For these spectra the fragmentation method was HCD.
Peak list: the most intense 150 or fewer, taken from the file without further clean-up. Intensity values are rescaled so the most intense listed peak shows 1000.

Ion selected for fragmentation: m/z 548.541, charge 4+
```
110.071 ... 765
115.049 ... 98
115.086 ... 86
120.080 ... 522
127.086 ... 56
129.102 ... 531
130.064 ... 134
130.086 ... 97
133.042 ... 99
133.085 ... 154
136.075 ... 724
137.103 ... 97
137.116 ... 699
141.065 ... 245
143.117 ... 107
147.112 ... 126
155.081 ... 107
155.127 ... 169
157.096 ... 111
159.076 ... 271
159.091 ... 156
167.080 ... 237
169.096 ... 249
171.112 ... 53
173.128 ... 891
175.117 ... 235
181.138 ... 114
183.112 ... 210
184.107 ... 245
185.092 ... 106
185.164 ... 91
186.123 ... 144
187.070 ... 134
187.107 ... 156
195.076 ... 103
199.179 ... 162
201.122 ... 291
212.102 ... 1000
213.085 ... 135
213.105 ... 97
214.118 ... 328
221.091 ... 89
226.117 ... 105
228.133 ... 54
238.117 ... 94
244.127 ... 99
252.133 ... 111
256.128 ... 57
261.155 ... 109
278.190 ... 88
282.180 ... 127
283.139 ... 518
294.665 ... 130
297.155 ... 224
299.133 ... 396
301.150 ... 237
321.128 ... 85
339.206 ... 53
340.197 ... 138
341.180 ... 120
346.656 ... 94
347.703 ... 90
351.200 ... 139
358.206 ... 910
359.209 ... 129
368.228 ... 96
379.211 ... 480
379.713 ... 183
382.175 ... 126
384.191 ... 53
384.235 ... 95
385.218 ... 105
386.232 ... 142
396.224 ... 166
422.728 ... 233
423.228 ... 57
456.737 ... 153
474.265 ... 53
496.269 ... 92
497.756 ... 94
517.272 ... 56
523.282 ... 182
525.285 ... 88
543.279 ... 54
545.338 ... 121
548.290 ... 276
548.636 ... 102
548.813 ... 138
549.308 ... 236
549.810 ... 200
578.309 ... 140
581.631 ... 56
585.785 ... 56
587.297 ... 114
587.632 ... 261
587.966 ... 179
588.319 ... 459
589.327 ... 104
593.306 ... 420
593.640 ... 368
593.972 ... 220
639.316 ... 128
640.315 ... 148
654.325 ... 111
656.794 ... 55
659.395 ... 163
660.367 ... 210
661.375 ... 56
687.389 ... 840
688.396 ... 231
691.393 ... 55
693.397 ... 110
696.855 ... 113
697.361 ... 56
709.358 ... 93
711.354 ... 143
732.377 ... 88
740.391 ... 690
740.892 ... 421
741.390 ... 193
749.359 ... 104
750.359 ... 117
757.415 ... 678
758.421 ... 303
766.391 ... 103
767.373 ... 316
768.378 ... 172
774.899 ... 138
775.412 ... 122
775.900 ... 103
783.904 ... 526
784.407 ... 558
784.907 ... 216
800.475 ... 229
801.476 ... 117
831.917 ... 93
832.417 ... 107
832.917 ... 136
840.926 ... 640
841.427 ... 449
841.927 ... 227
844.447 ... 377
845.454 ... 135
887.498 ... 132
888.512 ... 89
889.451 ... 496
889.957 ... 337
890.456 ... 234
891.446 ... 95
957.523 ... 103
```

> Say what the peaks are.
147.11 = y1 +K, 261.16 = y2 +N, 358.21 = y3 +P, 639.32 = y6 +GSH, 767.37 = y8 +GA, 384.19 = y8^2, 740.39 = y14^2, 783.90 = y15^2 +S, 840.93 = y16^2 +N, 889.45 = y17^2 +P, 593.31 = y17^3, 115.05 = b2 +GG, 214.12 = b3 +V, 301.15 = b4 +S, 129.10 = y1-H2O, 130.09 = y1-NH3, 244.13 = y2-NH3, 340.20 = y3-H2O, 341.18 = y3-NH3, 749.36 = y8-H2O, 774.90 = y15-H2O^2, 831.92 = y16-H2O^2, 832.42 = y16-NH3^2, 283.14 = b4-H2O, 396.22 = b5-H2O, 186.12 = a3, 228.13 = VGA internal, 299.13 = PNS internal, 110.07 = Imm-H, 120.08 = Imm-F, 359.21 = y3 iso1, 593.64 = y17^3 iso1, 593.97 = y17^3 iso2, 740.89 = y14^2 iso1, 741.39 = y14^2 iso2, 768.38 = y8 iso1, 784.41 = y15^2 iso1, 784.91 = y15^2 iso2, 832.92 = y16-NH3^2 iso1, 841.43 = y16^2 iso1, 841.93 = y16^2 iso2, 889.96 = y17^2 iso1, 890.46 = y17^2 iso2

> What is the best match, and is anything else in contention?
GGVSIPNSPFRVNVGAGSHPNK
Conf.: 99%
Likely interfering peptide: RVQFGVLSPDELKR, 3+, precursor 548.65. Ions: 175.12 = y1, 384.24 = b3, 545.34 = y4, 588.32 = b5, 660.37 = y5, 687.39 = b6, 757.42 = y6, 800.48 = b7, 844.45 = y7